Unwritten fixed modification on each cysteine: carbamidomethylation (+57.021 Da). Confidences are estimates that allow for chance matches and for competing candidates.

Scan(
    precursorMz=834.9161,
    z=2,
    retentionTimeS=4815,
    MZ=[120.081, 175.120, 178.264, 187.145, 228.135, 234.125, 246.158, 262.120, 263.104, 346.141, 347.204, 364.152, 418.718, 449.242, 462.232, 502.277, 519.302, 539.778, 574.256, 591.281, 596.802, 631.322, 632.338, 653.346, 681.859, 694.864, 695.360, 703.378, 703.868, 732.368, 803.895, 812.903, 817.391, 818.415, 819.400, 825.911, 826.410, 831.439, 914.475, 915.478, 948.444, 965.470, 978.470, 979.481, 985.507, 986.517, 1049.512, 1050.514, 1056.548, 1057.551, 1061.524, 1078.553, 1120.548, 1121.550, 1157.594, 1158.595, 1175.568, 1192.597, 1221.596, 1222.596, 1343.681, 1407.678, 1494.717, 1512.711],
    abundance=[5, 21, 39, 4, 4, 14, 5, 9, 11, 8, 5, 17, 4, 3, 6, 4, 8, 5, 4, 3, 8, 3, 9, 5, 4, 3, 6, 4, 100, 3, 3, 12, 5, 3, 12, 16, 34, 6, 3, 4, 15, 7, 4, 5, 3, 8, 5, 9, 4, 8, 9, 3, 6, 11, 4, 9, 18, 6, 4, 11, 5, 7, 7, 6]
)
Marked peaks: 175.120 y1, 519.302 y4, 418.718 y7++, 965.470 y8, 1078.553 y9, 539.778 y9++, 1192.597 y10, 596.802 y10++, 653.346 y11++, 703.868 y12++, 263.104 b2, 364.152 b3, 591.281 b5, 1494.717 b13, 502.277 y4-NH3, 631.322 y5-NH3, 732.368 y6-NH3, 818.415 y7-H2O, 819.400 y7-NH3, 948.444 y8-NH3, 1061.524 y9-NH3, 1175.568 y10-NH3, 694.864 y12-H2O++, 695.360 y12-NH3++, 346.141 b3-H2O, 574.256 b5-NH3, 825.911 p-H2O++, 826.410 p-NH3++, 228.135 int(IN), 120.081 imm. F
Best candidate: FDTINLESTETSRR [0.99]
Modified residues: none | Elemental formula: C69H113N21O27 | Mass error: +3.7 ppm | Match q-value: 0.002 | Protein's organism: Rhizobium etli | Neutral mass: 1667.818 Da | Residues the ladder does not order: F1-D2, S8-E10, T11-R13
Probably co-isolated: NFGQTAAM(ox)QAGIDTAR (2+), giving 246.158 y2, 262.120 b2, 347.204 y3, 462.232 y4, 632.338 y6, 703.378 y7, 831.439 y8, 978.470 y9, 1049.512 y10, 1120.548 y11, 1221.596 y12

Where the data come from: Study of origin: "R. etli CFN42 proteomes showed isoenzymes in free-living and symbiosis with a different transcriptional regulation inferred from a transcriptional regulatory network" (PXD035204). The sample was sourced from Rhizobium etli CFN 42. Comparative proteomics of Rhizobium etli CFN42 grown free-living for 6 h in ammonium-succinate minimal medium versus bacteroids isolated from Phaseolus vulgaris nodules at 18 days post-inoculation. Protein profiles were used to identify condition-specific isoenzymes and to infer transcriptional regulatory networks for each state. Sample details: strain: CFN42; material: bacteroids from root nodules; setting: symbiosis with Phaseolus vulgaris; time: 18 days post-inoculation. The protease here was trypsin. Peptides were fragmented with HCD and the spectra were recorded on LTQ.